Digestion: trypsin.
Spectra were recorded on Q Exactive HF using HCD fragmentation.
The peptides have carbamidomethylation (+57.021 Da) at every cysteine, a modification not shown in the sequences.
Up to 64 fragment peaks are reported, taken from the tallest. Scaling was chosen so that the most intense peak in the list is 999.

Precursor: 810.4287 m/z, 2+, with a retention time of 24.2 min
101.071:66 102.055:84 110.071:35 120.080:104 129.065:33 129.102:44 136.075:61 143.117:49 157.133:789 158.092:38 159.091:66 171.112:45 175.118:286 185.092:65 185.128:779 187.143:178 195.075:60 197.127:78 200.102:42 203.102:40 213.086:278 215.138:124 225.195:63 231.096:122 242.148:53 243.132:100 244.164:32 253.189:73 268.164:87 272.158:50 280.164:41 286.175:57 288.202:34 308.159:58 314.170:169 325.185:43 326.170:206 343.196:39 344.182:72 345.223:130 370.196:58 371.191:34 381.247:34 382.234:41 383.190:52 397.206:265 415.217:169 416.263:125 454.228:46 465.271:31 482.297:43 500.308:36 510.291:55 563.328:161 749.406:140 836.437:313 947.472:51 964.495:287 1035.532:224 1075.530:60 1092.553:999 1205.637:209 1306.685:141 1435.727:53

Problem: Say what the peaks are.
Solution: 175.12 y1 +R; 288.20 y2 +L; 345.22 y3 +G; 416.26 y4 +A; 563.33 y5 +F; 749.41 y6 +W; 836.44 y7 +S; 964.50 y8 +Q; 1035.53 y9 +A; 1092.55 y10 +G; 1205.64 y11 +L; 1306.69 y12 +T; 1435.73 y13 +E; 185.13 b2 +AL; 314.17 b3 +E; 415.22 b4 +T; 158.09 y1-NH3; 947.47 y8-NH3; 1075.53 y10-NH3; 397.21 b4-H2O; 510.29 b5-H2O; 157.13 a2; 286.18 a3; 129.07 internal GA; 143.12 internal LG-CO; 171.11 internal LG; 187.14 internal TL-CO; 197.13 internal TL-H2O; 200.10 internal AQ; 203.10 internal ET-CO; 213.09 internal ET-H2O; 215.14 internal TL; 231.10 internal ET; 242.15 internal LGA; 243.13 internal LE; 272.16 internal TLG; 326.17 internal LET-H2O; 343.20 internal TLGA; 344.18 internal LET; 101.07 Imm-Q; 102.06 Imm-E; 120.08 Imm-F; 159.09 Imm-W

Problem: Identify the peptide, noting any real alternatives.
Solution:
* ALETLGAQSWFAGLR	secure